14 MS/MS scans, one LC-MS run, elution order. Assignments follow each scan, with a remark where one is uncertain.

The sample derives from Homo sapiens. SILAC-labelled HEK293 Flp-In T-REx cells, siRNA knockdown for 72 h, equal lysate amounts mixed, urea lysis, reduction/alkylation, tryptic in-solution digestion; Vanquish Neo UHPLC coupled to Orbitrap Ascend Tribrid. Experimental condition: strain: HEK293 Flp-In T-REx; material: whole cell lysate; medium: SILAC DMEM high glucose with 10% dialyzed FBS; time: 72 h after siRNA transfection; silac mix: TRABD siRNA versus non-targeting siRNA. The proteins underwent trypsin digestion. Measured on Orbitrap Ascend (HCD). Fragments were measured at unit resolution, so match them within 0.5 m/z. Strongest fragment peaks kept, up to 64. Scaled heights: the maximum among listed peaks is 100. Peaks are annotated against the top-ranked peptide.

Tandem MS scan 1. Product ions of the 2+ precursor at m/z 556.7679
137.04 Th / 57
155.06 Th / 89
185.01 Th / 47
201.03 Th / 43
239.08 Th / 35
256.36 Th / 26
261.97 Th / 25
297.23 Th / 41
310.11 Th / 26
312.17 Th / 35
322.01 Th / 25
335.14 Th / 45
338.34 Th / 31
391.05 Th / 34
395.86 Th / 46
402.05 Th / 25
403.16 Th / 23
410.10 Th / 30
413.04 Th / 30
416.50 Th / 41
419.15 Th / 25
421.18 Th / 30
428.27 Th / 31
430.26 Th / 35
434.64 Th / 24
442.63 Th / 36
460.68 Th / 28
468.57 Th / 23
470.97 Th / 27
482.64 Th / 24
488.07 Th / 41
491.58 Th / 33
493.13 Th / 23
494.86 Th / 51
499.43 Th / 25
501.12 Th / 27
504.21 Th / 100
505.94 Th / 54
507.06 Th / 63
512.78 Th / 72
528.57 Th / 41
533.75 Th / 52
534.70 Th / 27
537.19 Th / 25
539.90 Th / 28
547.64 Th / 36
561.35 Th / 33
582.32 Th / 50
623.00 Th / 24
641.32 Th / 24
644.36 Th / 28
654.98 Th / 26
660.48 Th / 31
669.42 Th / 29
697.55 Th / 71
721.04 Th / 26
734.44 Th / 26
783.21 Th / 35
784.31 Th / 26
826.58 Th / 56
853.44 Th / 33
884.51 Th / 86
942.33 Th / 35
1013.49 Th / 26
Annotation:
155.06 y1
416.50 b4
547.64 prec-H2O++
582.32 y5
697.55 y6
826.58 y7
Possible identities:
* ASQEDANEIK(+8) (40%)
Measured neutral mass: 1111.521 Da

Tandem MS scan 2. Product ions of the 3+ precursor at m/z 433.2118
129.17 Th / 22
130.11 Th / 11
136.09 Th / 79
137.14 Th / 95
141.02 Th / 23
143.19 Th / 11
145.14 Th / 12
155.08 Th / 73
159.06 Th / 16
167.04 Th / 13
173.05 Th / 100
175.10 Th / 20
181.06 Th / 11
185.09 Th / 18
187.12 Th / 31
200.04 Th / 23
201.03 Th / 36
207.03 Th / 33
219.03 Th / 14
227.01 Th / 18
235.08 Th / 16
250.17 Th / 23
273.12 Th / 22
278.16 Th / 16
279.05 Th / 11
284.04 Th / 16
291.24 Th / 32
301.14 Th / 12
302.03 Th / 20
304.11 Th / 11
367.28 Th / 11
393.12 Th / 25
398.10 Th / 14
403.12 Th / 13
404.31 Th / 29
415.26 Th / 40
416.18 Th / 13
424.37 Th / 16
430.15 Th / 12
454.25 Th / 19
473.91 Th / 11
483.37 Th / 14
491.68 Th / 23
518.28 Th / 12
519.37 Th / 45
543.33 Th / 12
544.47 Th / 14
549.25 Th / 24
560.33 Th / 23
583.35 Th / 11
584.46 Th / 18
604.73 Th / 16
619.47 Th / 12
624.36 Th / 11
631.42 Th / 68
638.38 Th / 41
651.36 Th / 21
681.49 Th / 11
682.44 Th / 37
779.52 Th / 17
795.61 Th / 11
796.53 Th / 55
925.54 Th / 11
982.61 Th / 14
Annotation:
136.09 imm Y
137.14 y1-H2O
155.08 y1
173.05 a2
187.12 b4++
201.03 b2
291.24 y2
404.31 y3
491.68 y8++
519.37 y4
549.25 y9++
682.44 y5
796.53 y6
925.54 y7
982.61 y8
Possible identities:
* AEDGENYDIK(+8)K(+8) (99%)
Mass error: -2.5 ppm; Matched intensity: 44%; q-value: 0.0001; From protein: Tubulin-specific chaperone A (TBCA, O75347); Species: Homo sapiens; Measured neutral mass: 1296.614 Da

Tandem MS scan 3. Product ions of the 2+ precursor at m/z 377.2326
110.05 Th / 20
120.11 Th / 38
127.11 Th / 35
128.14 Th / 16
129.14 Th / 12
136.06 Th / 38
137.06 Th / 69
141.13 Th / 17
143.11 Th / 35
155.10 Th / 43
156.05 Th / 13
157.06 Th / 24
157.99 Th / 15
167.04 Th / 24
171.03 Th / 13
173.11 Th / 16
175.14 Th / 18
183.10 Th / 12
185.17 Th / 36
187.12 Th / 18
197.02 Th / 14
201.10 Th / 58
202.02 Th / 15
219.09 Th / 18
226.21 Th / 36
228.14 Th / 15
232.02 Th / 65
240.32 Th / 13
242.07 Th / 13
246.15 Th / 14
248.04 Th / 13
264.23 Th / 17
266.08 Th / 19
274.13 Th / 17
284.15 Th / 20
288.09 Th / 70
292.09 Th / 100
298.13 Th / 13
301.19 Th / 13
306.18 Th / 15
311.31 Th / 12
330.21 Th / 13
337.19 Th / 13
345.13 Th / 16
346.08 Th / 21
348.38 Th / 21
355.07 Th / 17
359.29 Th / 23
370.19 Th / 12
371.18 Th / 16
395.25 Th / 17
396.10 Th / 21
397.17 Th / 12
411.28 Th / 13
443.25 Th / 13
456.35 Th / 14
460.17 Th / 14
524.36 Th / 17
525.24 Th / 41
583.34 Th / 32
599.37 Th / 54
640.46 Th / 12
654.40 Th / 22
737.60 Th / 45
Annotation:
137.06 y1-H2O
143.11 a2
155.10 y1
171.03 b2
266.08 b3-H2O or y2-H2O
284.15 y2 or b3
292.09 y5++
371.18 y3
583.34 y5
599.37 b6
654.40 y6
Possible identities:
* VAIVSEK(+8) (95%)
Mass error: -2.3 ppm; Matched intensity: 27%; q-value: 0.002; Measured neutral mass: 752.451 Da

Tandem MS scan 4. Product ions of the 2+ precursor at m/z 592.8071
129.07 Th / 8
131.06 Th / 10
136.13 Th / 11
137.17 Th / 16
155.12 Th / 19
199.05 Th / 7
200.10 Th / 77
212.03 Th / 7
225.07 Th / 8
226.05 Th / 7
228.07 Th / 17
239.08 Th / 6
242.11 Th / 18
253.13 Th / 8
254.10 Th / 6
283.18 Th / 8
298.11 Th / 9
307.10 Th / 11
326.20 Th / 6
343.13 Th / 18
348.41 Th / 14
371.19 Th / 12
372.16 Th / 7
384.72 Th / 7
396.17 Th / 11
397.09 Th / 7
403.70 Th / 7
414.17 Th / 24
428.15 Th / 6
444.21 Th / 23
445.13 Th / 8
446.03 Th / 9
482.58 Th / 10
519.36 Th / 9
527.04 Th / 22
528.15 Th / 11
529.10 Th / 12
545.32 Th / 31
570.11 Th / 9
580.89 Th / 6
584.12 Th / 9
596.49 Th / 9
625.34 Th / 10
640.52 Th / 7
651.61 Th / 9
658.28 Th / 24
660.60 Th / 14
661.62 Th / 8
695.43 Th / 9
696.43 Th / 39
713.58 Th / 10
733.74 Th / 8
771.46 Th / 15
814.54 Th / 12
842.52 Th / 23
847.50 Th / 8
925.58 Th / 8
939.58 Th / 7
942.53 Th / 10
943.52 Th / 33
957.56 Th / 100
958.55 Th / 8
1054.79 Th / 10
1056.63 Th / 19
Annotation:
129.07 b1
200.10 a2
228.07 b2
307.10 y2
326.20 b3-NH3
343.13 b3
396.17 b4-H2O
414.17 b4
444.21 y3
445.13 y3 isotope
529.10 y9++
545.32 y4
584.12 prec-H2O++
658.28 y5
771.46 y6
842.52 y7
939.58 y8-H2O
957.56 y8
958.55 y8 isotope
1056.63 y9
Possible identities:
* (cam)-AVDALLTHC(cam)K (65%)
Measured neutral mass: 1183.600 Da

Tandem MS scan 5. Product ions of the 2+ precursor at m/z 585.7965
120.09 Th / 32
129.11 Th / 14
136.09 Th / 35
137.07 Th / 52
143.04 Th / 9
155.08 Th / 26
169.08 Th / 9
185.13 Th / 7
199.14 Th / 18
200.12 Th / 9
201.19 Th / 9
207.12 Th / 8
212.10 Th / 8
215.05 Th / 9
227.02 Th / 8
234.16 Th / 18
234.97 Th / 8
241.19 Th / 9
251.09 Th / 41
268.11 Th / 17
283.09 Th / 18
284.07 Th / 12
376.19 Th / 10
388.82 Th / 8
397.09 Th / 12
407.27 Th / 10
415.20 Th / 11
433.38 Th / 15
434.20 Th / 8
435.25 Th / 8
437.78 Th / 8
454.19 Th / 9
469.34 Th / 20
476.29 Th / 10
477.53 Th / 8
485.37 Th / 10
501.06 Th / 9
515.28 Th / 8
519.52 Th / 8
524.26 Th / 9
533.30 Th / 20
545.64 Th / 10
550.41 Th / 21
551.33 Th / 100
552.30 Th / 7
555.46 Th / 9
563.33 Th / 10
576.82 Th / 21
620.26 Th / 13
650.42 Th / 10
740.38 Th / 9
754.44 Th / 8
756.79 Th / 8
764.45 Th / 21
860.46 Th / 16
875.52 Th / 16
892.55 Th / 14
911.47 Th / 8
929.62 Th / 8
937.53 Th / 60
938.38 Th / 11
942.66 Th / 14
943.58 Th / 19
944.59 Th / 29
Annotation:
136.09 imm Y
137.07 y1-H2O
155.08 y1
251.09 a2
407.27 b3
437.78 y8-H2O++
454.19 y4
519.52 y9-H2O++
533.30 y5-H2O
551.33 y5
552.30 y5 isotope
576.82 prec-H2O++
620.26 b5
650.42 y6
764.45 y7
875.52 y8-NH3
892.55 y8
Possible identities:
* DYQNVPGIEK(+8) (99%)
Mass error: -2.0 ppm; Matched intensity: 40%; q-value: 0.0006; From protein: Small ribosomal subunit protein uS15m (MRPS15, P82914); Species: Homo sapiens; Measured neutral mass: 1169.578 Da

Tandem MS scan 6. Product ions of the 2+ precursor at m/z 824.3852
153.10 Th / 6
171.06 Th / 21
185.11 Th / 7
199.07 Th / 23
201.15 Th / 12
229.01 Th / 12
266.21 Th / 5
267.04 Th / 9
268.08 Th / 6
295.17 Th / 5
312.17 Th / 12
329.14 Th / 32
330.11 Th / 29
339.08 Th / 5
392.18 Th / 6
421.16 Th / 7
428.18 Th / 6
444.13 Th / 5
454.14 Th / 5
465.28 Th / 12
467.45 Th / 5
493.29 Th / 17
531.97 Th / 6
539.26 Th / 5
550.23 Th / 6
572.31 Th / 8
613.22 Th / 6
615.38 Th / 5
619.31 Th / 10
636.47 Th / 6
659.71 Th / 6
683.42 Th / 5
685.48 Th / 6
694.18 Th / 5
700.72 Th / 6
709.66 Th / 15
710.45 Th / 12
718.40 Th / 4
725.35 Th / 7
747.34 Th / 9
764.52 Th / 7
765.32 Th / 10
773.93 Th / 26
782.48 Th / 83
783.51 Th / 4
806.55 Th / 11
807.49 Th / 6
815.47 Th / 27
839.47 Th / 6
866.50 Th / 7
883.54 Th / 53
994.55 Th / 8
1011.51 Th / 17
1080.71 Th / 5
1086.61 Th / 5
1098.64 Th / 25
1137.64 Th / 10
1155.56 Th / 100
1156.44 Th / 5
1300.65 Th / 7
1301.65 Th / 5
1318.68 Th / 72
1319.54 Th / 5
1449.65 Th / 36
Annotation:
171.06 a2
185.11 y1
199.07 b2
312.17 b3-H2O or y3-NH3
329.14 y3
330.11 b3
444.13 y4
465.28 a4
493.29 b4
550.23 b5
572.31 y5
619.31 b6-H2O
685.48 y6
725.35 y13++
747.34 b7-H2O
764.52 y7-H2O
765.32 b7
773.93 y14++
782.48 y7
783.51 y7 isotope
815.47 prec-H2O++
883.54 y8
994.55 y9-NH3
1011.51 y9
1098.64 y10
1137.64 y11-H2O
1155.56 y11
1156.44 y11 isotope
1300.65 y12-H2O
1318.68 y12
1449.65 y13
Possible identities:
* TPMYGSQTPLQDGSR(+10) (99%)
Mass error: -2.4 ppm; Matched intensity: 76%; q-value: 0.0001; From protein: Transcription elongation factor SPT5 (SUPT5H, O00267); Species: Homo sapiens; Measured neutral mass: 1646.756 Da

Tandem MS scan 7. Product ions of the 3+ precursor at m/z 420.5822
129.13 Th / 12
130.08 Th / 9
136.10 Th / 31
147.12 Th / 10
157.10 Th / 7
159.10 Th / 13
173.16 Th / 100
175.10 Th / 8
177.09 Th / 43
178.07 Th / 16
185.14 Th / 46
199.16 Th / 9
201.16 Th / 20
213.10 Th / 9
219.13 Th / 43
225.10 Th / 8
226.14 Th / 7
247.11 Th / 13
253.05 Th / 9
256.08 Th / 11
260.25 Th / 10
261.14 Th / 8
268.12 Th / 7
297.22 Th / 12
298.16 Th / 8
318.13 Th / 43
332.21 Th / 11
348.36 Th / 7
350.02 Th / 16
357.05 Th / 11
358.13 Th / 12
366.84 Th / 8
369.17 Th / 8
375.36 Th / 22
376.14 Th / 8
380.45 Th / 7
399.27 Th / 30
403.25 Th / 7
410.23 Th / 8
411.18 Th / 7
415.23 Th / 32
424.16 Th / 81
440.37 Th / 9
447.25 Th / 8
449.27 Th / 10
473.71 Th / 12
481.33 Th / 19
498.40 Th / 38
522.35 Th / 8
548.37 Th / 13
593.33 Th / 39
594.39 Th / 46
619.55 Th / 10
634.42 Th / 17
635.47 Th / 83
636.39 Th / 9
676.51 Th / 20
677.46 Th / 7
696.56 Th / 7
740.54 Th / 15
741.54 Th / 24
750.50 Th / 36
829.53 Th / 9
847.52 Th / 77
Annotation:
173.16 a2
185.14 y1
201.16 b2
268.12 y2-H2O
318.13 y5++
399.27 y3
424.16 y7++
473.71 y8++
481.33 y4-NH3
498.40 y4
635.47 y5
636.39 y5 isotope
750.50 y6
829.53 y7-H2O
847.52 y7
Possible identities:
* SLLVPDHVITR(+10) (99%)
Mass error: -2.0 ppm; Matched intensity: 47%; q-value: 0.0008; From protein: Adenylate kinase 4, mitochondrial (AK4, P27144); Species: Homo sapiens; Measured neutral mass: 1258.725 Da

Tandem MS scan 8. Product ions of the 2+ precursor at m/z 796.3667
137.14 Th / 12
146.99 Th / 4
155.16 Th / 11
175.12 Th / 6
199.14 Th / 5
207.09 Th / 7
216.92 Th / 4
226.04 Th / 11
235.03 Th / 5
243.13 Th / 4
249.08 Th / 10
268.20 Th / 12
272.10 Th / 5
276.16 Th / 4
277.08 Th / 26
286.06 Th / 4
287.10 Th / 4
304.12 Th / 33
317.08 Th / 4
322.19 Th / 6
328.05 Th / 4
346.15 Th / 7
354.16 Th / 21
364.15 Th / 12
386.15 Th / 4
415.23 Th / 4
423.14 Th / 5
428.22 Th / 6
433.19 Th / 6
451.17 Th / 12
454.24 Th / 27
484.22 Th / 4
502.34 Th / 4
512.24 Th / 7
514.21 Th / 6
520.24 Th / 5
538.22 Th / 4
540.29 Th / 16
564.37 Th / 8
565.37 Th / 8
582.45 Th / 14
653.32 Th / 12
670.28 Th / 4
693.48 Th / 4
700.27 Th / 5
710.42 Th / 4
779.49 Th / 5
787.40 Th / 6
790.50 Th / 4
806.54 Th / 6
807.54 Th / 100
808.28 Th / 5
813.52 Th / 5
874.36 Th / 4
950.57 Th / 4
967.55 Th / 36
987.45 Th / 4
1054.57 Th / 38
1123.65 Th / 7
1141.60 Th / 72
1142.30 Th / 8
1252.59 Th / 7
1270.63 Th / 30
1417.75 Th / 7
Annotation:
137.14 y1-H2O
155.16 y1
175.12 b2
268.20 y2
304.12 b3-H2O
322.19 b3
423.14 a4
433.19 b4-H2O
451.17 b4
454.24 y3
484.22 y7++
520.24 b5-H2O
538.22 b5
564.37 y4-H2O
565.37 y4-NH3
582.45 y4
693.48 y5-NH3
710.42 y5
787.40 prec-H2O++
790.50 y6-NH3
807.54 y6
950.57 y7-NH3
967.55 y7
1054.57 y8
1123.65 y9-H2O
1141.60 y9
1252.59 y10-H2O
1270.63 y10
1417.75 y11
Possible identities:
* SSFESSC(cam)PQQWIK(+8) (99%)
Mass error: -2.5 ppm; Matched intensity: 67%; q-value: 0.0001; From protein: Cytochrome c oxidase assembly factor 6 homolog (COA6, Q5JTJ3); Species: Homo sapiens; Measured neutral mass: 1590.719 Da

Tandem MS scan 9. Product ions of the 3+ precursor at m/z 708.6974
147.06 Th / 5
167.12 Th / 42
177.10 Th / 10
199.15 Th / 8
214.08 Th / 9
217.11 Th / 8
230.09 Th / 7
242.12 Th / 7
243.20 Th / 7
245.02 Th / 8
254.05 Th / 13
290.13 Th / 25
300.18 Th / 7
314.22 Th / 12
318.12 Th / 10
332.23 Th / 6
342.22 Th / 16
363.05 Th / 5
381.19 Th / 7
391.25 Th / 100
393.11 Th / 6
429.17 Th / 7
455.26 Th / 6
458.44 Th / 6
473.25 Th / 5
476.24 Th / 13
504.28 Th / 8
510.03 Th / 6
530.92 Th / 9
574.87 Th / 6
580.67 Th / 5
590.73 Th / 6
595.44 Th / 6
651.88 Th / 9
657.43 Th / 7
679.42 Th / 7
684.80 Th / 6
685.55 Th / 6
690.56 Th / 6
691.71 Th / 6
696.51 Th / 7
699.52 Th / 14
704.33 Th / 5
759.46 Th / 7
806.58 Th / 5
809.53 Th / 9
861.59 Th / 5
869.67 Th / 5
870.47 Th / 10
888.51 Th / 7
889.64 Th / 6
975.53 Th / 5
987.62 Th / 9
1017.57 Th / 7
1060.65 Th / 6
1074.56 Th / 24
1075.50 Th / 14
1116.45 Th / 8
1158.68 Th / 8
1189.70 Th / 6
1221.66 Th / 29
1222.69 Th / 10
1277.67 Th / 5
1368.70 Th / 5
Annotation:
254.05 b3-H2O
300.18 y2-H2O
314.22 b6++
318.12 y2
455.26 y3
590.73 y9++
684.80 y11++
696.51 y5
806.58 y13++
809.53 y6
870.47 y14++
1368.70 y11
Possible identities:
* ASLLQNESTNEQLQIHYK(+8) (90%)
Mass error: -1.6 ppm; Matched intensity: 15%; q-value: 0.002; From protein: COP9 signalosome complex subunit 4 (COPS4, Q9BT78); Species: Homo sapiens; Measured neutral mass: 2123.070 Da

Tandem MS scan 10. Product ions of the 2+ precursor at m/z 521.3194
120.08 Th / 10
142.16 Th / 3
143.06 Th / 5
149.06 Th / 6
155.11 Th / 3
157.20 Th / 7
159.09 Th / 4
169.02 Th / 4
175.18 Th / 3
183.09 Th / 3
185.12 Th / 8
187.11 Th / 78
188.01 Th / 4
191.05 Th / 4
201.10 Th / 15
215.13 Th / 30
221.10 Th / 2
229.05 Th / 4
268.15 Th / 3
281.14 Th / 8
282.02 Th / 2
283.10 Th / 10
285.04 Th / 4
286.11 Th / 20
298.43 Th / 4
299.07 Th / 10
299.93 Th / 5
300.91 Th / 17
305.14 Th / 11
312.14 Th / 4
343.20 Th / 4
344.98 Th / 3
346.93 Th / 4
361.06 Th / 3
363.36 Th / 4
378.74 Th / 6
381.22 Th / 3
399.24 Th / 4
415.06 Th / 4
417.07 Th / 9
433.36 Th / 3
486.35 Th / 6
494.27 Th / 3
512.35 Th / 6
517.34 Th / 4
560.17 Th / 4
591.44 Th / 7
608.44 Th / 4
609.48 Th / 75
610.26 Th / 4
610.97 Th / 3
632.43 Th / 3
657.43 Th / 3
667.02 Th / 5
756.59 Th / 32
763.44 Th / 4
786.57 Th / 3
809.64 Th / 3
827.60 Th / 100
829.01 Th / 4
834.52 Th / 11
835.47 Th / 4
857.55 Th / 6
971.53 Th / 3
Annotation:
120.08 imm F
185.12 y1
187.11 a2
215.13 b2
268.15 b3-H2O
281.14 y2-NH3
286.11 b3
305.14 y5++
378.74 y6++
381.22 y3-H2O
399.24 y3
433.36 b4
494.27 y4-H2O
591.44 y5-H2O
609.48 y5
756.59 y6
827.60 y7
857.55 b8
Possible identities:
* TLAFPLTIR(+10) (99%)
Mass error: -1.5 ppm; Matched intensity: 64%; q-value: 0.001; From protein: Endothelial protein C receptor (PROCR, Q9UNN8); Species: Homo sapiens; Measured neutral mass: 1040.624 Da

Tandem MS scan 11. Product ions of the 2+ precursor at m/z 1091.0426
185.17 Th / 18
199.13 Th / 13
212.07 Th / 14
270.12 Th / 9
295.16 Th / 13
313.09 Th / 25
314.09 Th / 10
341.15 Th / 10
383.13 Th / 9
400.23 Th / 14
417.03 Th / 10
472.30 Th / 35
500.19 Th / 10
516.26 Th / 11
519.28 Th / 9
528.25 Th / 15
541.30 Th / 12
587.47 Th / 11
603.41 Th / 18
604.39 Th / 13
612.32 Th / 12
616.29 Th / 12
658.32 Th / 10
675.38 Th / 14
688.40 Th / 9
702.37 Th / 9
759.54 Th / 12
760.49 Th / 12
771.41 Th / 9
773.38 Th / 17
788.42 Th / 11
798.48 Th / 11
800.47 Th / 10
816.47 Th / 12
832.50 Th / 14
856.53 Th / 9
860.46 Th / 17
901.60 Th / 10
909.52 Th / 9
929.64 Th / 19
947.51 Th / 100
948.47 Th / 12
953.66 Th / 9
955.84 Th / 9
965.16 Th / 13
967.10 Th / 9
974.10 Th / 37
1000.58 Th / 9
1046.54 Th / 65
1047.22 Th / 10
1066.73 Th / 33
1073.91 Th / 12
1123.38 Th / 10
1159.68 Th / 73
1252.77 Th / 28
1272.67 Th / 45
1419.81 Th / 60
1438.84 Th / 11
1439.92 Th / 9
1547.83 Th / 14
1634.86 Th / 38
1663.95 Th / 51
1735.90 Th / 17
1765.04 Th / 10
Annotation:
185.17 y1
472.30 y4
519.28 a5
587.47 y5
616.29 b6-H2O
773.38 y6
860.46 y7
909.52 b8
947.51 y8
948.47 y8 isotope
965.16 y17-H2O++
974.10 y17++
1046.54 y9
1159.68 y10
1272.67 y11
1419.81 y12
1547.83 y13
1634.86 y14
1735.90 y15
Possible identities:
* FSPNTSQFLLVSSWDTSVR(+10) (99%)
Mass error: -3.3 ppm; Matched intensity: 50%; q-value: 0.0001; From protein: Mitotic checkpoint protein BUB3 (BUB3, O43684); Species: Homo sapiens; Measured neutral mass: 2180.071 Da

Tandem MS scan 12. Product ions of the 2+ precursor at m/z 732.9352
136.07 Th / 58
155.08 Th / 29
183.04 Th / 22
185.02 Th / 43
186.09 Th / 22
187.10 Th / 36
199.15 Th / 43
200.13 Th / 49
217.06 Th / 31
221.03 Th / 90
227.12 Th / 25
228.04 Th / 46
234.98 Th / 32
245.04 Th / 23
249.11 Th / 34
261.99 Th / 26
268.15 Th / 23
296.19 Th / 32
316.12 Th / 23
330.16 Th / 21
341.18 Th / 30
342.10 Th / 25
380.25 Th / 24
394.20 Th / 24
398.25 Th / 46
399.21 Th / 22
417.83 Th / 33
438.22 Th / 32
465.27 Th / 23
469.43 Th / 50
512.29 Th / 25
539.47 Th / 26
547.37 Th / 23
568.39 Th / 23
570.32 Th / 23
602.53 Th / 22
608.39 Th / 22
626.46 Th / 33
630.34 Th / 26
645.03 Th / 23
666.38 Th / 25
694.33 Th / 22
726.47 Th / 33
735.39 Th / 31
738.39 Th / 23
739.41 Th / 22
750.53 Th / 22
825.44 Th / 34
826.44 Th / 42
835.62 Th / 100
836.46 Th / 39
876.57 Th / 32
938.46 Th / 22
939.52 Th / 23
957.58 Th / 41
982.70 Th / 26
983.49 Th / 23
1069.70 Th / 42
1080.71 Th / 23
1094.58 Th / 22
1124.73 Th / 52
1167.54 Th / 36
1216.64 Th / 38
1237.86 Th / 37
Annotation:
155.08 y1
200.13 a2
228.04 b2
341.18 b3
380.25 y3 or b4-H2O
398.25 b4
738.39 b7
1124.73 y10
1237.86 y11
Possible identities:
* NIIGLLNVFTPQK(+8) (45%)
Measured neutral mass: 1463.856 Da

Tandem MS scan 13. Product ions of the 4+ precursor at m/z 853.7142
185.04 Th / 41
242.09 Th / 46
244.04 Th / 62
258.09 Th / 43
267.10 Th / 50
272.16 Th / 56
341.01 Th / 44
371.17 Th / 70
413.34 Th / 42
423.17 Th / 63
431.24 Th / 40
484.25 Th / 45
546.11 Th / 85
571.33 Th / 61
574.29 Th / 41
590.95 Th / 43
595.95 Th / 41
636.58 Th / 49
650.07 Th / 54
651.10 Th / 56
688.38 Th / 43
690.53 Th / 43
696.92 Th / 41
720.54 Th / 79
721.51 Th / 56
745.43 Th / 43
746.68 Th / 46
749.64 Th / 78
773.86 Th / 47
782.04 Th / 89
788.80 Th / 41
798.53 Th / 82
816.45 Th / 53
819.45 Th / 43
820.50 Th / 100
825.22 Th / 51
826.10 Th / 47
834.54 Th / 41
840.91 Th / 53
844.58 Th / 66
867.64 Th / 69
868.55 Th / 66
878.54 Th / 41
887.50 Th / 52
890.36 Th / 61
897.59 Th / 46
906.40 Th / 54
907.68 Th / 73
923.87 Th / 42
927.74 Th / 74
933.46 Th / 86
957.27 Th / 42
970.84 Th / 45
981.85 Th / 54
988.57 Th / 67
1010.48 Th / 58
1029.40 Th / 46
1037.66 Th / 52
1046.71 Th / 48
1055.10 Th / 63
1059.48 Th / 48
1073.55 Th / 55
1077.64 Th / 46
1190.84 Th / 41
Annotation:
185.04 y1
341.01 y3 or b6++
595.95 b11++
749.64 y7
820.50 y8
890.36 y16++
907.68 b8
933.46 y9 or y17++
1046.71 y10
1055.10 y19++
1190.84 b11
Possible identities:
* SVFK(+8)PIVQIAVIENSESLDC(cam)QLLAVTHAGVR(+10) (99%)
Mass error: -2.2 ppm; Matched intensity: 19%; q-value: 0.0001; From protein: Nuclear pore complex protein Nup155 (NUP155, O75694); Species: Homo sapiens; Measured neutral mass: 3410.828 Da

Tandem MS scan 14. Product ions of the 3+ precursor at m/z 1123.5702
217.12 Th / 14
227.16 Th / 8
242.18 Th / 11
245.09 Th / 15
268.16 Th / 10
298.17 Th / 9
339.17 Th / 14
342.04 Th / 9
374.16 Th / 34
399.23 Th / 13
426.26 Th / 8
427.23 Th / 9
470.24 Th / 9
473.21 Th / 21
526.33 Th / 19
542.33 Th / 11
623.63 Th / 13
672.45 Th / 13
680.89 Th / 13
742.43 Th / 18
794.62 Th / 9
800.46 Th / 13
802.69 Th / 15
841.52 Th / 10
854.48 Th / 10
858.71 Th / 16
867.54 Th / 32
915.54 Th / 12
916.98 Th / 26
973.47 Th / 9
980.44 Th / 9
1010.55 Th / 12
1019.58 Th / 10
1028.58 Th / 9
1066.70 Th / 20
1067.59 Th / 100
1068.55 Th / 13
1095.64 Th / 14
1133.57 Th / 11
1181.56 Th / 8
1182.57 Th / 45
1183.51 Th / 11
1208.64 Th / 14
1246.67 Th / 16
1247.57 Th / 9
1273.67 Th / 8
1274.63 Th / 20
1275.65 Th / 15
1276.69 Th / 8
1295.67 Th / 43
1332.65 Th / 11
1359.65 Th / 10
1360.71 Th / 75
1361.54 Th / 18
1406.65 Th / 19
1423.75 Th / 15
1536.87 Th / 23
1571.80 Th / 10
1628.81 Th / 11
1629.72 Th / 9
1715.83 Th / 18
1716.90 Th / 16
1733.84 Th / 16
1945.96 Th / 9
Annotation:
268.16 y2 or b5++
526.33 y4
680.89 b12++
742.43 y6
841.52 y7
854.48 b8-H2O
867.54 b15++
916.98 b16++
973.47 b17++
1019.58 b9
1028.58 b18-H2O++
1067.59 y9
1068.55 y9 isotope
1133.57 b10
1182.57 y10
1183.51 y10 isotope
1246.67 b11
1247.57 b11 isotope
1295.67 y11
1360.71 b12
1361.54 b12 isotope
1406.65 y12-NH3
1423.75 y12
1536.87 y13
1628.81 y28++
1715.83 b15-H2O
1716.90 b15-H2O isotope
1733.84 b15
1945.96 b17
Possible identities:
* LTR(+10)PGSSYFNLNPFEVLQIDPEVTDEEIK(+8) (99%)
Mass error: -1.6 ppm; Matched intensity: 59%; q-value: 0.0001; From protein: DnaJ homolog subfamily C member 8 (DNAJC8, O75937); Species: Homo sapiens; Measured neutral mass: 3367.689 Da